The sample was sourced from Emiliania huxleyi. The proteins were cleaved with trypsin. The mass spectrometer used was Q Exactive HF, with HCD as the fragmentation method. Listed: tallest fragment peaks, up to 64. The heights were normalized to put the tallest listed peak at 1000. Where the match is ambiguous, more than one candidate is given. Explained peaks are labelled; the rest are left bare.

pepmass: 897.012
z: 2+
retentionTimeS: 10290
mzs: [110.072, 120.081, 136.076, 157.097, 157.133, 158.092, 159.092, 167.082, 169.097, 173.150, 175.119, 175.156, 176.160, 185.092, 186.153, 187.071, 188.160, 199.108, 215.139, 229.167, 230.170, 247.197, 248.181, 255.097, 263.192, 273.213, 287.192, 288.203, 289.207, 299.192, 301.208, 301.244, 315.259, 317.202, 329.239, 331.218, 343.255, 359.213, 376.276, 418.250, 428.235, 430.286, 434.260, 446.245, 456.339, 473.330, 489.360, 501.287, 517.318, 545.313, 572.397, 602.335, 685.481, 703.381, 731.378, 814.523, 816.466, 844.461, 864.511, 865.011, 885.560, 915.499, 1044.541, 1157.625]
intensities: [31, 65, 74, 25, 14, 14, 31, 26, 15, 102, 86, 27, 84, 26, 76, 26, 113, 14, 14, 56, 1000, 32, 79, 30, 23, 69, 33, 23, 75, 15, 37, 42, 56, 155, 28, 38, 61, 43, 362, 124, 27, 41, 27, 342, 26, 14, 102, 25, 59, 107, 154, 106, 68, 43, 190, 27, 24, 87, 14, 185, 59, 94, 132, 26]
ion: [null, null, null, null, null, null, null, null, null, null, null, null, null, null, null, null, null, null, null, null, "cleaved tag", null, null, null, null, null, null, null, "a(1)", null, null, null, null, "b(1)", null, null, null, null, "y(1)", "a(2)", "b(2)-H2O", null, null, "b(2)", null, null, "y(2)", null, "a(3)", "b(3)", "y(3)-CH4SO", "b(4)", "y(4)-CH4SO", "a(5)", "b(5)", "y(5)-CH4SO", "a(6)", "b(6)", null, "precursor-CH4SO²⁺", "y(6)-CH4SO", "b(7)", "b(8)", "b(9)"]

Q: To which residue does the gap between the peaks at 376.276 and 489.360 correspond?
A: gap=113.084; residue=leucine or isoleucine (L/I); residue mass=113.084

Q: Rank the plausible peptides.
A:
- [TMT6plex]-SEVGEIAEIM[Oxidation]LK[TMT6plex], confident, 99%

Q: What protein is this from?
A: Clp protease ATP binding subunit (clpC, Q4G3D0), residues 721 to 732.

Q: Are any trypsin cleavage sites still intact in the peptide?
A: No.

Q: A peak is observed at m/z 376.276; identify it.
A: m/z 376.276 corresponds to y(1), i.e. the last residue (K), charge 1+.